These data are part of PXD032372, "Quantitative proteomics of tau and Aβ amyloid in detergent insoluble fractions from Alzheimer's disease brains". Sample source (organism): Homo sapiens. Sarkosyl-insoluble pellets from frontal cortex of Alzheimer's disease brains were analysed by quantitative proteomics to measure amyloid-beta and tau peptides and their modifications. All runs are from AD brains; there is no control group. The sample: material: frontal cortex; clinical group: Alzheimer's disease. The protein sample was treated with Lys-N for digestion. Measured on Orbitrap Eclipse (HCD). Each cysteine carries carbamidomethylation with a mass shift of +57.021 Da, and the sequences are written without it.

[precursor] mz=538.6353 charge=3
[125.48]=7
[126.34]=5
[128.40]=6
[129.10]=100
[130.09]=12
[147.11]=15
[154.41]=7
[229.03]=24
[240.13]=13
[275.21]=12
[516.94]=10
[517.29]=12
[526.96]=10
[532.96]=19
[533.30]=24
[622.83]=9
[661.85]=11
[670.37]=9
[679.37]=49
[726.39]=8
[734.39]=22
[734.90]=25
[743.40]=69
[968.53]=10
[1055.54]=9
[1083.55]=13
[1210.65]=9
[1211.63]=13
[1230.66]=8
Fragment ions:
mz,ion
147.11,y1
275.21,y2
622.83,y10++
679.37,y11++
743.40,y12++
1210.65,b10
734.39,b12++
129.10,y1-H2O
130.09,y1-NH3
670.37,y11-H2O++
734.90,y12-NH3++
240.13,b2-NH3
661.85,b11-NH3++
532.96,p-NH3+++
533.30,p-NH3+++ isotope
Suggested sequence: KQLERAQLENEKK
Certainty: 0.99
PTMs: none | Formula: C68H120N22O23 | Theoretical neutral mass: 1612.8897 Da | Intensity explained: 74% | Bonds covered: 6 of 12 | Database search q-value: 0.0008 | Protein: Radixin (RDX, P35241) | Neutral mass: 1612.884 Da